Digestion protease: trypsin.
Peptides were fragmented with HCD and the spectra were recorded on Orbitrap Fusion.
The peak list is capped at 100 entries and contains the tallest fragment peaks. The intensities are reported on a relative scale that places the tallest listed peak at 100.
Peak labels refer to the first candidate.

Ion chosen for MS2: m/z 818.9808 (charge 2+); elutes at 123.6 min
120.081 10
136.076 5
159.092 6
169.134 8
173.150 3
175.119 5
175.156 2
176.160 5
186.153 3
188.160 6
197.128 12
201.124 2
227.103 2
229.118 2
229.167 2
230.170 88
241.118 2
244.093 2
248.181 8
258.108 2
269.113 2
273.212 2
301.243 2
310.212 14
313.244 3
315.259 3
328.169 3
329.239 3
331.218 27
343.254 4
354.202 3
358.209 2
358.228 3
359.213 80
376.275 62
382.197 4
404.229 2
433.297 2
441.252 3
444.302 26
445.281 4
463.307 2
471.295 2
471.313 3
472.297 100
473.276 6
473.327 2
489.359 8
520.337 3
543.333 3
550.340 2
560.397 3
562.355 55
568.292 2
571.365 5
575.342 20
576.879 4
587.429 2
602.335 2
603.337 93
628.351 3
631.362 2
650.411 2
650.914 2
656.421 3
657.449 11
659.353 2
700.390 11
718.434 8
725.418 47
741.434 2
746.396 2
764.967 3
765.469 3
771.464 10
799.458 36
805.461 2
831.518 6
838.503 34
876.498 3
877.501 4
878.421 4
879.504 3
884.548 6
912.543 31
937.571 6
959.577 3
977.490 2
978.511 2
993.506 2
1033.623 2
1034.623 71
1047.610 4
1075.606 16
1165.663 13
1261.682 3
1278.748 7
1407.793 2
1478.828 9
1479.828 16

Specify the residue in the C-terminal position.
Lysine [K].

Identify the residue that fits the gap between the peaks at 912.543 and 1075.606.
Difference 163.063, in line with tyrosine (Y) (residue mass 163.063).

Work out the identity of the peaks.
ion	m/z
y1 +K[+229.1629]	376.275
y2 +W	562.355
y3 +Y	725.418
y4 +L	838.503
y5 +V	937.571
y6 +P	1034.623
y7 +M	1165.663
y8 +L	1278.748
b1 +[+229.1629]-E	359.213
b2 +L	472.297
b3 +M	603.337
b4 +P	700.390
b5 +V	799.458
b6 +L	912.543
b7 +Y	1075.606
b8 +W	1261.682
y8-NH3^2	631.362
a1	331.218
a2	444.302
a3	575.342
a5	771.464
a6	884.548
a7	1047.610
int. PV-CO	169.134
int. PV	197.128
int. PVL	310.212
int. MPV	328.169
int. LMPV	441.252
int. PVLY	473.276
int. PVLYW	659.353
Y immonium	136.076
W immonium	159.092
intact tag	230.170

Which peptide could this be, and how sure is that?
[+229.1629]-ELMPVLYWK[+229.1629] 0.99

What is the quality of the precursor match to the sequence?
The mass error is +0.4 ppm, as the calculated m/z is 818.9805.